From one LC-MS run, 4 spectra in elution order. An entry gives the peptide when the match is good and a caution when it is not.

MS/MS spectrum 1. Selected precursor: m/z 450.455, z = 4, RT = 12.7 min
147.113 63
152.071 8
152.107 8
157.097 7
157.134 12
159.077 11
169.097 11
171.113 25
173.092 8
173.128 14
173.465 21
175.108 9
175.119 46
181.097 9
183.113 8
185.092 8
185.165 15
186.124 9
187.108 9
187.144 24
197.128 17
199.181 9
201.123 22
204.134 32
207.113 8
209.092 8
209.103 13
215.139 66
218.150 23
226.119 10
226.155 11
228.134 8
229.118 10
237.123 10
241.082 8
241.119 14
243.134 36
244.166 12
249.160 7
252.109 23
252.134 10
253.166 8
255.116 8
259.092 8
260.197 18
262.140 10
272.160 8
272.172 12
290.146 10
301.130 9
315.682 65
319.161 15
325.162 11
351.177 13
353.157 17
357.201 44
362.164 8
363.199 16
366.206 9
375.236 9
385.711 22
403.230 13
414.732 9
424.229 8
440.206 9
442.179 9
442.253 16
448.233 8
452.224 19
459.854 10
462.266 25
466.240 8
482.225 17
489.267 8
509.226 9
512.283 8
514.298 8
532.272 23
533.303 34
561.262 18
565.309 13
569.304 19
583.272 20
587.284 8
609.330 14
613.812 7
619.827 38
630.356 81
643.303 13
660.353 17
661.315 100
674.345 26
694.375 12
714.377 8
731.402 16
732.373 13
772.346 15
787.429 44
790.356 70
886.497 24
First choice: unassigned

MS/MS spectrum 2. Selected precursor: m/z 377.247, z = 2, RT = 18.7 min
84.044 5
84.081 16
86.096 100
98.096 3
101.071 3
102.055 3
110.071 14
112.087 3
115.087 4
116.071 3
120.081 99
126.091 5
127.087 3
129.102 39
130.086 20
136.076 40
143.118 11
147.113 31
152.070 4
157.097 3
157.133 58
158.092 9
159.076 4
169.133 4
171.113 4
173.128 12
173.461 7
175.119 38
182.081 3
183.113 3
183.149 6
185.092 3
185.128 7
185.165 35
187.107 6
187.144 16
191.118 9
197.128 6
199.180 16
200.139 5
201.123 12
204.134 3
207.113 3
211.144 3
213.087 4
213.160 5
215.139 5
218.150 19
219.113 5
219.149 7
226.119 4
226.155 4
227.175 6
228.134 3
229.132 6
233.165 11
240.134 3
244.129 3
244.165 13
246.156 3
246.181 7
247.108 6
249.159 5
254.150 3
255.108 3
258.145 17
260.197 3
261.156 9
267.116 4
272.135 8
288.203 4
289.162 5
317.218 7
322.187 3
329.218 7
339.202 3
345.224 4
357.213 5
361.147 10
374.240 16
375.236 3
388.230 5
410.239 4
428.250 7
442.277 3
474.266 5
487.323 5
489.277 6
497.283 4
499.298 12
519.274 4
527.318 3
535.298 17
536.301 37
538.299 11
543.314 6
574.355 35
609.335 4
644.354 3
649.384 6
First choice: ILVPSPK
Chance of being right: 40%
Marked peaks:
- 84.081: K-NH3 immonium
- 86.096: L/I immonium
- 129.102: y1-H2O
- 130.086: y1-NH3
- 147.113: y1
- 199.180: a2
- 226.155: y2-H2O
- 227.175: b2
- 244.165: y2
- 410.239: y4-H2O
- 428.250: y4
- 527.318: y5

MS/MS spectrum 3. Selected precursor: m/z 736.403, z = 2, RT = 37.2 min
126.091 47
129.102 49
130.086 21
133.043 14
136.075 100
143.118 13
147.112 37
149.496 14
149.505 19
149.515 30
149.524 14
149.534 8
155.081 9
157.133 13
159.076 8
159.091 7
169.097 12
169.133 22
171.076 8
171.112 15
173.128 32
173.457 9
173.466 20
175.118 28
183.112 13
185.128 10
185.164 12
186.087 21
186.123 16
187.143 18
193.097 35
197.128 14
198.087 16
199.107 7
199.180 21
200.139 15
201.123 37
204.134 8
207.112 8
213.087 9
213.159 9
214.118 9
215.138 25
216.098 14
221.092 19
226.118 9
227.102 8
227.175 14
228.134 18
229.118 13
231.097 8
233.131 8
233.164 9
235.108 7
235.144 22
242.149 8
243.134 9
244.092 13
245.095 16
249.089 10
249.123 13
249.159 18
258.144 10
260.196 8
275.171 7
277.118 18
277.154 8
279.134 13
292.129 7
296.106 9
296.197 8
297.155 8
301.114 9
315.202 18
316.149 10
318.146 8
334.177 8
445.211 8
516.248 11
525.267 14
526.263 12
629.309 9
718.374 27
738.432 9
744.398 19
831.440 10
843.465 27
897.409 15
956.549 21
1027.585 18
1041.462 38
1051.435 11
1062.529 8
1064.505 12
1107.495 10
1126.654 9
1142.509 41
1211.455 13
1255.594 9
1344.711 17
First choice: TPM(ox)VAIVANVPTSR
Chance of being right: 70%
Marked peaks:
- 171.112: a2
- 175.118: y1
- 199.107: b2
- 318.146: a3
- 445.211: b4
- 516.248: b5
- 744.398: y7
- 843.465: y8
- 956.549: y9
- 1027.585: y10
- 1126.654: y11

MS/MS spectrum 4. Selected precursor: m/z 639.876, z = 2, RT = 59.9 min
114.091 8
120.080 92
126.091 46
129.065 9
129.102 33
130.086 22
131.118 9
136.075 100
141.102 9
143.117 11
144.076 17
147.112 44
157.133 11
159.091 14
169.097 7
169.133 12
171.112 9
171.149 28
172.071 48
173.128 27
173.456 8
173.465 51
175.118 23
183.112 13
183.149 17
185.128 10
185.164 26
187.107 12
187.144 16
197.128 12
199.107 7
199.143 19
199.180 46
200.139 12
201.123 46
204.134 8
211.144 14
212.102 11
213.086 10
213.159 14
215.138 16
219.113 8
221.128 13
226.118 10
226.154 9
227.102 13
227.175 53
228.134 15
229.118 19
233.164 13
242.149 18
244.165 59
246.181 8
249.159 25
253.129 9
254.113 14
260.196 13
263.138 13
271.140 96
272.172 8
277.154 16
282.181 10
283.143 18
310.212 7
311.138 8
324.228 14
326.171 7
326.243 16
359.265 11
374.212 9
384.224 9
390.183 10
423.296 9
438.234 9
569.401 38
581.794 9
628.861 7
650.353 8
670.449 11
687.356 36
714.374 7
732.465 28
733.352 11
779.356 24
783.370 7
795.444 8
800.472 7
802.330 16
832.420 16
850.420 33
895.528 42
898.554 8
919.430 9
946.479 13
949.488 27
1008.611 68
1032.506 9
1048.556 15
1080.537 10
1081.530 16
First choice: no peptide assigned

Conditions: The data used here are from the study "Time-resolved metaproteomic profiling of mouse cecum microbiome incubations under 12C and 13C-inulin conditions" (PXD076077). Cecal microbial cells incubated anaerobically at 37 °C in 10-fold diluted Gifu medium with 4 g/l inulin or U-13C-inulin; proteins trypsin-digested; label-free DDA LC-MS/MS on Orbitrap Fusion. The protein sample was treated with trypsin for digestion. The measurements used Orbitrap Fusion as the mass spectrometer and HCD for fragmentation.